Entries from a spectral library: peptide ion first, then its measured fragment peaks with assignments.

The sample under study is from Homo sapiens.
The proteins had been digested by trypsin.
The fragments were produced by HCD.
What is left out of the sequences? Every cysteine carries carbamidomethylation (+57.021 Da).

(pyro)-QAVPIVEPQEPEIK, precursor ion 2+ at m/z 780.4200
110.072 35
120.081 191
129.103 110 y1-H2O+
130.087 40 y1-NH3+
136.076 73
147.113 183 y1+
175.120 124
183.114 45
183.150 999
185.129 29
185.165 40
201.124 42
203.118 76
211.145 431
216.098 70
227.103 44
227.177 36
229.119 209
244.166 78
251.122 93
254.151 70 a3+
260.197 113 y2+
262.119 108
274.188 77
279.114 53
282.217 35
288.203 28
310.214 202 int(VPI)
342.203 420
347.195 42
351.205 35 a4+
355.162 74 int(EPQ)
379.198 179 b4+
409.284 28 int(VPIV)
411.260 31
413.241 92
439.255 233 int(PIVE)
464.288 171 a5+
486.293 407 y4+
492.286 190 b5+
500.284 162
560.207 28
591.346 36 b6+
615.335 39 y5+
694.341 41 int(PQEPEI)
721.412 32
743.391 29 y6+
778.359 81
817.452 44 b8+
837.367 39
840.447 780 y7+
842.431 78
906.426 117
951.473 147 y8-H2O+
969.493 339 y8+
1034.477 139
1041.520 193
1068.560 497 y9+
1089.497 33
1105.512 296
1181.650 31 y10+
1218.592 31
1228.505 28
1278.694 77 y11+
Confidence: near certain